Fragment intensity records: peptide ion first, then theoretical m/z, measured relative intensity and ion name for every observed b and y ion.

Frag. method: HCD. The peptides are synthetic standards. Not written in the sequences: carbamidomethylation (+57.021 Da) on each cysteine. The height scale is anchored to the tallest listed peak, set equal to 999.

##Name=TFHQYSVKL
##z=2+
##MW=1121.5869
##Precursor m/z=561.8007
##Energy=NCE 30
- [132.102, 70] (y1)
- [249.123, 80] (b2)
- [260.197, 609] (y2)
- [359.265, 60] (y3)
- [386.182, 370] (b3)
- [437.743, 999] (y7++)
- [446.297, 90] (y4)
- [511.277, 190] (y8++)
- [514.241, 240] (b4)
- [677.304, 230] (b5)
- [737.419, 210] (y6)
- [764.336, 260] (b6)
- [863.405, 270] (b7)
- [874.478, 380] (y7)

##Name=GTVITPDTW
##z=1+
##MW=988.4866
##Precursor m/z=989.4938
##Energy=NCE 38
- [159.076, 180] (b2)
- [205.097, 737] (y1)
- [258.145, 295] (b3)
- [306.145, 999] (y2)
- [421.172, 65] (y3)
- [518.225, 393] (y4)
- [619.272, 82] (y5)

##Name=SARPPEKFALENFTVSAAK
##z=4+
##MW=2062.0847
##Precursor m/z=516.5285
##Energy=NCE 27
- [147.113, 100] (y1)
- [159.076, 60] (b2)
- [188.613, 20] (y4++)
- [218.150, 130] (y2)
- [238.147, 50] (y5++)
- [288.671, 60] (y6++)
- [289.187, 110] (y3)
- [315.178, 310] (b3)
- [319.666, 10] (b6++)
- [362.205, 60] (y7++)
- [366.542, 20] (b10+++)
- [376.219, 709] (y4)
- [383.714, 20] (b7++)
- [409.556, 40] (b11+++)
- [419.227, 20] (y8++)
- [447.570, 60] (b12+++)
- [457.248, 50] (b8++)
- [475.287, 939] (y5)
- [492.767, 90] (b9++)
- [496.593, 20] (b13+++)
- [530.275, 110] (b14+++)
- [549.309, 170] (b10++)
- [576.335, 999] (y6)
- [592.309, 30] (b16+++)
- [613.830, 310] (b11++)
- [635.679, 20] (y17+++)
- [638.326, 160] (b6)
- [649.343, 20] (y12++)
- [659.358, 20] (y18+++)
- [670.852, 809] (b12++)
- [723.404, 150] (y7)
- [744.386, 180] (b13++)
- [766.421, 60] (b7)
- [777.912, 80] (y14++)
- [794.910, 40] (b14++)
- [837.446, 60] (y8)
- [913.489, 40] (b8)
- [984.526, 10] (b9)

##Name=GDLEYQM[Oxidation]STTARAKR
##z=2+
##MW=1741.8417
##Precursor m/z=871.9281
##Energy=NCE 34
- [175.119, 999] (y1)
- [286.140, 200] (b3)
- [303.214, 57] (y2)
- [374.251, 143] (y3)
- [402.246, 57] (y7++)
- [415.182, 257] (b4)
- [445.762, 57] (y8++)
- [578.246, 86] (b5)
- [601.389, 29] (y5)
- [664.841, 114] (y11++)
- [702.437, 29] (y6)
- [706.304, 57] (b6)
- [729.362, 29] (y12++)
- [785.904, 400] (y13++)
- [890.517, 57] (y8)
- [1568.737, 57] (b14)

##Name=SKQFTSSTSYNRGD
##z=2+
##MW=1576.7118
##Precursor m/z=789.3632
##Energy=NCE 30
- [216.134, 739] (b2)
- [344.193, 539] (b3)
- [347.167, 50] (y3)
- [461.210, 150] (y4)
- [491.261, 250] (b4)
- [592.309, 120] (b5)
- [624.274, 120] (y5)
- [679.341, 90] (b6)
- [694.334, 50] (b12++)
- [711.306, 210] (y6)
- [745.847, 190] (y13++)
- [766.373, 60] (b7)
- [812.353, 270] (y7)
- [899.385, 450] (y8)
- [954.453, 40] (b9)
- [986.417, 889] (y9)
- [1087.465, 999] (y10)
- [1234.533, 939] (y11)
- [1362.592, 519] (y12)

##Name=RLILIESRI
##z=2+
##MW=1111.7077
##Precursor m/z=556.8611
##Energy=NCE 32
- [132.102, 60] (y1)
- [270.192, 40] (b2)
- [375.235, 949] (y3)
- [383.277, 70] (b3)
- [491.314, 430] (b8++)
- [496.361, 180] (b4)
- [504.278, 50] (y4)
- [609.445, 260] (b5)
- [617.362, 110] (y5)
- [730.446, 230] (y6)
- [738.487, 999] (b6)
- [825.519, 120] (b7)
- [843.530, 300] (y7)
- [956.614, 250] (y8)

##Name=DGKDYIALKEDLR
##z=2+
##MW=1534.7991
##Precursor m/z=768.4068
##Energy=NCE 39
- [173.056, 20] (b2)
- [175.119, 230] (y1)
- [288.203, 999] (y2)
- [301.151, 130] (b3)
- [403.230, 100] (y3)
- [416.178, 290] (b4)
- [532.273, 80] (y4)
- [560.822, 10] (y9++)
- [579.241, 120] (b5)
- [618.335, 10] (y10++)
- [660.367, 150] (y5)
- [692.325, 20] (b6)
- [763.362, 20] (b7)
- [773.452, 200] (y6)
- [844.489, 569] (y7)
- [876.446, 10] (b8)
- [957.573, 270] (y8)
- [1120.636, 200] (y9)
- [1235.663, 180] (y10)

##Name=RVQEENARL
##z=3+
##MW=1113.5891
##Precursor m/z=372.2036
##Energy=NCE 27
- [132.102, 160] (y1)
- [192.621, 50] (b3++)
- [256.177, 729] (b2)
- [288.203, 130] (y2)
- [359.240, 400] (y3)
- [384.235, 669] (b3)
- [473.283, 999] (y4)
- [513.278, 689] (b4)
- [602.326, 190] (y5)
- [642.321, 100] (b5)
- [731.368, 190] (y6)

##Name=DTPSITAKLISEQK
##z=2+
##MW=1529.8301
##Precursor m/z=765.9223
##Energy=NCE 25
- [147.113, 40] (y1)
- [217.082, 30] (b2)
- [275.171, 70] (y2)
- [401.167, 30] (b4)
- [491.246, 80] (y4)
- [514.251, 10] (b5)
- [565.843, 20] (y10++)
- [604.330, 30] (y5)
- [615.298, 20] (b6)
- [657.885, 999] (y12++)
- [686.336, 10] (b7)
- [708.409, 240] (y13++)
- [717.414, 50] (y6)
- [845.509, 40] (y7)
- [916.546, 50] (y8)
- [927.515, 30] (b9)
- [1017.594, 140] (y9)
- [1040.599, 50] (b10)
- [1130.678, 20] (y10)
- [1217.710, 20] (y11)
- [1256.673, 20] (b12)
- [1314.763, 30] (y12)